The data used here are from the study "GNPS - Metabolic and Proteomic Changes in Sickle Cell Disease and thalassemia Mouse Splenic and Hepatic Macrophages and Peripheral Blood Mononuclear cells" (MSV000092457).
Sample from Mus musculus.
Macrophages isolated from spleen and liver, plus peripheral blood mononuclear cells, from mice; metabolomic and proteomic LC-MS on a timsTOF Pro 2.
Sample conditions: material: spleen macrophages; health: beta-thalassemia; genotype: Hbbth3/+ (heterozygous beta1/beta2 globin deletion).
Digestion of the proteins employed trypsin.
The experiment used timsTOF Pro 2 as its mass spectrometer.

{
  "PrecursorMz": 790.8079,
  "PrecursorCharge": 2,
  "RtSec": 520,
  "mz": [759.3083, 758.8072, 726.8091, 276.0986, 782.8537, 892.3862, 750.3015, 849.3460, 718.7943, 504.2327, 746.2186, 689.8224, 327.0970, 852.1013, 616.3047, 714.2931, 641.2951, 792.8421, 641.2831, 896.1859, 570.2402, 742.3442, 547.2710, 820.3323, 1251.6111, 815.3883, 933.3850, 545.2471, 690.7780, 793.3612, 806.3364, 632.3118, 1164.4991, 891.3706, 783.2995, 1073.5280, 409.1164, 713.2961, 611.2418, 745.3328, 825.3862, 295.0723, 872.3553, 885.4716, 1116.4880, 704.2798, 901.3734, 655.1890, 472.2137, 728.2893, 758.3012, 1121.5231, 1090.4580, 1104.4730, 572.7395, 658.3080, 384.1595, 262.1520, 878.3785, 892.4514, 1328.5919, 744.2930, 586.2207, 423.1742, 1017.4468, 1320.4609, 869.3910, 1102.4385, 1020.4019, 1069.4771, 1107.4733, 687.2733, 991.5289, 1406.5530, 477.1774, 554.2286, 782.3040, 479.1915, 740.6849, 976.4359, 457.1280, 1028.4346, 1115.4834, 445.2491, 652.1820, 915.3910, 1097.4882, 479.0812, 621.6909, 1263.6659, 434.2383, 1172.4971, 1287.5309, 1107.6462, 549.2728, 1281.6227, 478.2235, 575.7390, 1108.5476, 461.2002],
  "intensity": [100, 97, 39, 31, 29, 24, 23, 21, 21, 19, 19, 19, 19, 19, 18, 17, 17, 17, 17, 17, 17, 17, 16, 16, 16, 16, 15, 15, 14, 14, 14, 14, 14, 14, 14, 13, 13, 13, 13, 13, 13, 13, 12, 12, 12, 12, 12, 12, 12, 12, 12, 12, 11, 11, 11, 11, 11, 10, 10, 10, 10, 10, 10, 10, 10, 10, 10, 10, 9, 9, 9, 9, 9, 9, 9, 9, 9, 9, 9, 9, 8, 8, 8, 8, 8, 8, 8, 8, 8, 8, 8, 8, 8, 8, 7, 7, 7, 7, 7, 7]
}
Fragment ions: 262.15 -> y2+ | 478.22 -> y4+ | 641.28 -> y5+ | 891.37 -> y7+ | 1028.43 -> y8+ | 1115.48 -> y9+ | 1172.50 -> y10+ | 295.07 -> b2+ | 409.12 -> b3+ | 461.20 -> y4-NH3+ | 758.81 -> precursor-CH4SO++ | 782.30 -> precursor-NH3++ | 759.31 -> precursor-CH4SO++ M+1
Rank 1: M(+15.99)M(+15.99)NGSHYSYSESR (prob. 0.90)
Molecular formula: C63H93N19O25S2
Theoretical neutral mass: 1579.6031 Da
Mass error: -1.2 ppm
Intensity explained: 21%
Protein match: Parkinson disease protein 7 homolog (Park7, Q99LX0)
Protein positions: 133-145
Protein's organism: Mus musculus
Precursor neutral mass: 1579.601 Da
Order taken from the database: Y7-S8, S10-E11, S12-R13